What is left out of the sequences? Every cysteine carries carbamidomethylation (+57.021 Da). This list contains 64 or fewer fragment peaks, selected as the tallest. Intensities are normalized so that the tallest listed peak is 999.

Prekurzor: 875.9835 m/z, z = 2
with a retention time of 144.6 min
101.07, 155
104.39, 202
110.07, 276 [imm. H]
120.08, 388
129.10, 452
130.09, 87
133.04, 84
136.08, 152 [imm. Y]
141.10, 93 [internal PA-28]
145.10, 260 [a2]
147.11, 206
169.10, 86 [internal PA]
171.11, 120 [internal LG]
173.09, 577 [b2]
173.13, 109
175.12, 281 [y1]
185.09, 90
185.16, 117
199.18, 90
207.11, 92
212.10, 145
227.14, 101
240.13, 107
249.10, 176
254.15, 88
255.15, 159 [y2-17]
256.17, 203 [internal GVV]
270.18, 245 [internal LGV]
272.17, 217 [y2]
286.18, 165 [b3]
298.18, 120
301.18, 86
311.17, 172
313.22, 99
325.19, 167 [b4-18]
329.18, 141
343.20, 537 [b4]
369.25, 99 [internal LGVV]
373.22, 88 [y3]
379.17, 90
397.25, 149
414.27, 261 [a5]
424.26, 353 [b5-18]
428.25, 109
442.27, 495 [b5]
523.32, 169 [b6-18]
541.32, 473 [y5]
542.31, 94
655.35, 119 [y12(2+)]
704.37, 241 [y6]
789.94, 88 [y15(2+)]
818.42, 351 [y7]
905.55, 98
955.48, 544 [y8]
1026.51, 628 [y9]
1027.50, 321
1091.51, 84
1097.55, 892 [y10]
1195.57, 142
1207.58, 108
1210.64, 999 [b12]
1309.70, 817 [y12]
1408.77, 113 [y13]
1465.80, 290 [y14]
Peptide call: TALGVVLAAHNYPATPR [99%]
Mods: none
Elemental formula: C79H127N23O22
Precursor mass error: -0.1 ppm
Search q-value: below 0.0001
Protein: Phosphoribosylamine--glycine ligase (purD, A0ABR4RDM4)
Position in protein: 332-348
Order taken from the database: T1-A2, V6-L7, P13-A14

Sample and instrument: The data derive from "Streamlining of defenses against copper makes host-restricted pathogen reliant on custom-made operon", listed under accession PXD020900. Sample species: Bordetella bronchiseptica. Experimental condition: material: cells; medium: Stainer-Scholte medium. The proteins had been digested by trypsin. For these measurements the instrument was Q Exactive.